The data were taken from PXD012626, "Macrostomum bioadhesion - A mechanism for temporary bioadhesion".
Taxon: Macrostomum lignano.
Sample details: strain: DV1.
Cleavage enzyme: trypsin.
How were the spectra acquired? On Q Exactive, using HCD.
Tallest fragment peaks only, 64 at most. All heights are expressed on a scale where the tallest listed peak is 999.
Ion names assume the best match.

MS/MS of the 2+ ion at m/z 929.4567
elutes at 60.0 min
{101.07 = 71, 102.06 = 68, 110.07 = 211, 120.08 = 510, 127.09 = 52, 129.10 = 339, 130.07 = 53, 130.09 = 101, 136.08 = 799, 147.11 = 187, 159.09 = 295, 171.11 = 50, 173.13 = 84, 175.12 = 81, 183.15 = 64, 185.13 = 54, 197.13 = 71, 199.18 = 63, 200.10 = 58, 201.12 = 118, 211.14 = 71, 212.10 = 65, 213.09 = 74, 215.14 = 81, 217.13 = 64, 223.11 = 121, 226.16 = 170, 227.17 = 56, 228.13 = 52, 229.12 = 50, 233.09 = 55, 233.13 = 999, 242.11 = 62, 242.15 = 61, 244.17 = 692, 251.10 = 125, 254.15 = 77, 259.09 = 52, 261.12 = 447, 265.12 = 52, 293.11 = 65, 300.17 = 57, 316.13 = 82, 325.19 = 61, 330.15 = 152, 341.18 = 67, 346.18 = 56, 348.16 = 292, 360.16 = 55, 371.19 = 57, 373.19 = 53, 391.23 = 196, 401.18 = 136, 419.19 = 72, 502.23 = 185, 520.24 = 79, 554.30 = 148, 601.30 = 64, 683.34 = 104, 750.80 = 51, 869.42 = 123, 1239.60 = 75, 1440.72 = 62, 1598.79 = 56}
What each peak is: 101.07 (imm(Q)), 102.06 (imm(E)), 120.08 (imm(F)), 129.10 (y1-H2O), 130.09 (y1-NH3), 136.08 (imm(Y)), 147.11 (y1), 159.09 (imm(W)), 173.13 (int. TV-CO), 201.12 (int. TV), 223.11 (int. YS-CO), 226.16 (y2-H2O), 229.12 (int. VE), 233.09 (int. YS-H2O), 233.13 (a2), 242.15 (int. QL), 244.17 (y2), 251.10 (int. YS), 261.12 (b2), 265.12 (int. EY-CO), 293.11 (int. EY), 300.17 (int. LW), 316.13 (int. WE), 330.15 (b3-H2O), 348.16 (b3), 371.19 (int. EQL), 391.23 (y3), 401.18 (b4-H2O), 419.19 (b4), 502.23 (b5-H2O), 520.24 (b5), 554.30 (y4), 601.30 (b6-H2O), 683.34 (y5), 869.42 (y6), 1239.60 (y9)
Likeliest peptide: PYSATVEQLWEYFPK (confidence 99%)
Formula: C90H124N18O25 | Theoretical neutral mass: 1856.8985 Da | Bond coverage: 11 of 14 | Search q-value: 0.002 | Observed mass: 1856.899 Da | Termini: one end was not made by the enzyme